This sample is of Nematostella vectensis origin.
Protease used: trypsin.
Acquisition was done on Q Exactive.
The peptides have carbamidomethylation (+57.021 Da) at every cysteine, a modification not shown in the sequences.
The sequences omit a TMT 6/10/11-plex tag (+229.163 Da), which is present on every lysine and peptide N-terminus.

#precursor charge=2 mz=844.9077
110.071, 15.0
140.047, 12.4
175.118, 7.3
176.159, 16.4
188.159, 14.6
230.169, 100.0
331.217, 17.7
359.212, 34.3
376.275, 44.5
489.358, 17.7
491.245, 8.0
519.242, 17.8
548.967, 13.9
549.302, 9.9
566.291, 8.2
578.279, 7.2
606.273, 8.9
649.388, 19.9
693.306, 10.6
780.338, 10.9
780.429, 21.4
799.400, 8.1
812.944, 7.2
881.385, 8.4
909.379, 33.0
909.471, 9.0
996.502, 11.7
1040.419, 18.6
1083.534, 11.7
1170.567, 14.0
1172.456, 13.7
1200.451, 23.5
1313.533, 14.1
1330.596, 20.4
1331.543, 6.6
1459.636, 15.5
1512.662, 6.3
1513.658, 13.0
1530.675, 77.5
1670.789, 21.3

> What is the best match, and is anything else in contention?
1) ECSSSEMCLK (confidence 99%)

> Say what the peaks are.
- y1 +K, 376.28
- y2 +L, 489.36
- y3 +C, 649.39
- y4 +M, 780.43
- y5 +E, 909.47
- y6 +S, 996.50
- y7 +S, 1083.53
- y8 +S, 1170.57
- y9 +C, 1330.60
- b1 +E, 359.21
- b2 +C, 519.24
- b3 +S, 606.27
- b4 +S, 693.31
- b5 +S, 780.34
- b6 +E, 909.38
- b7 +M, 1040.42
- b8 +C, 1200.45
- b9 +L, 1313.53
- a1, 331.22
- a2, 491.25
- a3, 578.28
- a6, 881.39
- a8, 1172.46
- whole tag, 230.17

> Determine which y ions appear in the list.
y1, y2, y3, y4, y5, y6, y7, y8 and y9.